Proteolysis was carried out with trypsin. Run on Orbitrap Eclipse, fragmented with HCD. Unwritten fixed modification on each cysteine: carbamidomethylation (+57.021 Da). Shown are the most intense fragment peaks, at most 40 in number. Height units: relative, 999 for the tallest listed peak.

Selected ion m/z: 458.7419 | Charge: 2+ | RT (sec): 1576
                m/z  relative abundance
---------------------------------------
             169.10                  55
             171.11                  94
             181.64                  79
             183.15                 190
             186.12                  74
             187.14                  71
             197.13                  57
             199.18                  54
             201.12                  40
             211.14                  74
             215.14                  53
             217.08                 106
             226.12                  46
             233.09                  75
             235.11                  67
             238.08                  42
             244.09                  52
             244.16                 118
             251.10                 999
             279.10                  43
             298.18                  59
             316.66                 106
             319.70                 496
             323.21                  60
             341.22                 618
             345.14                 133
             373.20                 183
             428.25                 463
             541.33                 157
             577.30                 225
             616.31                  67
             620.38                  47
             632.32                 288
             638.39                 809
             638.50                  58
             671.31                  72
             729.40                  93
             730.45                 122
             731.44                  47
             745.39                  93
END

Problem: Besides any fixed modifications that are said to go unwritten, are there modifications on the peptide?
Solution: Nope.

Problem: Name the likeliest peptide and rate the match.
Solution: DYPLSPPK (99%)

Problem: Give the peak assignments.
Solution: 251.10 a(2) | 638.39 y(6) | 341.22 y(3) | 319.70 y(6) 2+ | 428.25 y(4) | 183.15 PL-CO internal | 541.33 y(5) | 244.16 y(2) | 211.14 PL internal | 323.21 y(3)-H2O | 298.18 PLS internal | 620.38 y(6)-H2O | 279.10 b(2) | 201.12 LS internal